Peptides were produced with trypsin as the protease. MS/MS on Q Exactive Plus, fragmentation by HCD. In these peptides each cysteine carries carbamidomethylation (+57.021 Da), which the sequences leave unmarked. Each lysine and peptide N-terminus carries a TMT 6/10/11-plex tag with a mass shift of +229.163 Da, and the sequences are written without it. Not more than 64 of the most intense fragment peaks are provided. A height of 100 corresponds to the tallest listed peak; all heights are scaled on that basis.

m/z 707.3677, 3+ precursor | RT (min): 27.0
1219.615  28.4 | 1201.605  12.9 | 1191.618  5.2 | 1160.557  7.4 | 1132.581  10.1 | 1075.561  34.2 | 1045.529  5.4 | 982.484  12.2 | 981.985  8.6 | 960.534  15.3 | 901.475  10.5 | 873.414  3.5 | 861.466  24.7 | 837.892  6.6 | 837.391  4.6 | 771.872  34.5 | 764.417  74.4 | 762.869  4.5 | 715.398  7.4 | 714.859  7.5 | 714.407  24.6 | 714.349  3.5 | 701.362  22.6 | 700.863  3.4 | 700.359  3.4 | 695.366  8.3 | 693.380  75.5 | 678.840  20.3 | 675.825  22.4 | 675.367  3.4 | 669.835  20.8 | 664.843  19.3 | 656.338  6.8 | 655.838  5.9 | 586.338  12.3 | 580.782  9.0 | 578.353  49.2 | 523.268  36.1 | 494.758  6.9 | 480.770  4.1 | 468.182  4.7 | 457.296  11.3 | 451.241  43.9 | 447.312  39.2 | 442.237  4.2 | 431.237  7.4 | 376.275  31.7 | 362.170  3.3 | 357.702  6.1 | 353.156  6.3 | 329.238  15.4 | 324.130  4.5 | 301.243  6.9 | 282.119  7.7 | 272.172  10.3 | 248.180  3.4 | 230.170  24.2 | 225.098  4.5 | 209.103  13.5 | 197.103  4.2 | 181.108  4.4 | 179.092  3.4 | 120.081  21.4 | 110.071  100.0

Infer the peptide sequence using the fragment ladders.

The precursor appears at m/z 707.3677 with charge 3+; its neutral mass is 2119.081 Da.

y series from the C-terminal end, starting value H2O + H+ (19.018):
y1 376.275: +357.257 = K(+229.16)
y2 447.312: +71.037 = A
y3 578.353: +131.041 = M
y4 693.380: +115.027 = D
y5 764.417: +71.037 = A
y6 901.475: +137.058 = H
y8 1045.529: +144.054 = a gap consistent with G + S
y9 1160.557: +115.028 = D
From the last y ion up to MH+: 959.53 = an unassigned stretch

b series, read from the N-terminus, beginning at a proton (1.007):
b1 329.238: +328.231 = V with the terminal +229.16
b2 457.296: +128.058 = Q
b3 586.338: +129.042 = E
b5 861.466: +275.128 = a gap consistent with F + Q
b6 960.534: +99.068 = V
b7 1075.561: +115.027 = D
b8 1132.581: +57.020 = G
b9 1219.615: +87.034 = S

So far the sequence reads VQE{275.128}VDGSHADMAK, with masses in place of the unread parts.

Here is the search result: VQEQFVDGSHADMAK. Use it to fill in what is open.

QF accounts for the 275.128 gap (calc. 275.127).
The whole peptide comes to 2119.077 Da, against 2119.081 measured.

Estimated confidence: 99%
Matched peaks: {"Imm-H": 110.071, "Imm-F": 120.081, "HA-CO internal": 181.108, "SH-CO internal": 197.103, "HA internal": 209.103, "SH internal": 225.098, "intact tag": 230.170, "GSH internal": 282.119, "a1": 301.243, "HAD internal": 324.130, "b1": 329.238, "GSHA internal": 353.156, "FVD internal": 362.170, "y1": 376.275, "y6-H2O++": 442.237, "y2": 447.312, "y6++": 451.241, "b2": 457.296, "y7++": 494.758, "y8++": 523.268, "y3": 578.353, "y9++": 580.782, "b3": 586.338, "b10-H2O++": 669.835, "y4-H2O": 675.367, "b10++": 678.840, "y4": 693.380, "precursor-H2O+++": 701.362, "b12-H2O++": 762.869, "y5": 764.417, "b12++": 771.872, "b13++": 837.391, "b13++ iso1": 837.892, "b5": 861.466, "y6": 901.475, "b6": 960.534, "y8": 1045.529, "b7": 1075.561, "b8": 1132.581, "y9": 1160.557, "a9": 1191.618, "b9-H2O": 1201.605, "b9": 1219.615}